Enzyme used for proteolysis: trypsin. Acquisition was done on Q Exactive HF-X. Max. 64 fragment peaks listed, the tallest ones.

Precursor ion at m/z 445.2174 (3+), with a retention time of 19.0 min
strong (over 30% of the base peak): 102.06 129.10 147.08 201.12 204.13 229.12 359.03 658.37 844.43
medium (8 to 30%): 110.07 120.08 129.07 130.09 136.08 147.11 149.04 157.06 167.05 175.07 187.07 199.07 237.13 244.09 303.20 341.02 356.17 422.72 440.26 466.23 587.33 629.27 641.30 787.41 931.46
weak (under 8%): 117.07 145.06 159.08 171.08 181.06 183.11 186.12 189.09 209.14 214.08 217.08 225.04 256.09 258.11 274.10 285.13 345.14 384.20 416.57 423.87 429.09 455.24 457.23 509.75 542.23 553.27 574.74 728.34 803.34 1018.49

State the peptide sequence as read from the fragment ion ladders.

The precursor ion at m/z 445.2174 carries charge 3+, so its neutral mass is 1332.630 Da.

From a start of water plus a proton (19.018), the y ions read from the C-terminal end:
y1 147.11: +128.09 = K
y2 204.13: +57.02 = G
y3 303.20: +99.07 = V
y4 440.26: +137.06 = H
y5 587.33: +147.07 = F
y6 658.37: +71.04 = A
y7 787.41: +129.04 = E
y8 844.43: +57.02 = G
y9 931.46: +87.03 = S
y10 1018.49: +87.03 = S
From the final y ion to the whole peptide (MH+): 315.15 = a gap that this step does not resolve

Sequence with mass gaps: (315.15 Da)SSGEAFHVGK.

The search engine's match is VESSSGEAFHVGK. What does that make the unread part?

315.15: VES, 315.143 by calculation
Whole peptide: calculated 1332.631 Da, measured 1332.630.

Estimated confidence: 0.99
Peak labels: 201.12 a2 | 129.10 y1-H2O | 229.12 b2 | 204.13 y2 | 102.06 E immonium | 844.43 y8 | 658.37 y6 | 147.08 int. SS-CO | 931.46 y9 | 440.26 y4 | 147.11 y1 | 110.07 H immonium | 175.07 int. SS | 303.20 y3 | 130.09 y1-NH3 | 587.33 y5 | 466.23 y9^2 | 157.06 int. SS-H2O | 120.08 F immonium | 237.13 int. HV | 787.41 y7 | 199.07 int. ES-H2O | 356.17 int. AFH | 187.07 int. GE | 422.72 y8^2 | 145.06 int. SG | 274.10 int. SGE | 186.12 y2-H2O | 285.13 int. FH | 509.75 y10^2 | 455.24 int. AFHV | 384.20 int. FHV | 1018.49 y10 | 457.23 y9-H2O^2 | 217.08 int. ES | 189.09 int. ES-CO | 159.08 int. GE-CO | 553.27 y11^2 | 258.11 int. GEA | 117.07 int. SG-CO | 209.14 int. HV-CO | 256.09 int. SGE-H2O | 345.14 int. SGEA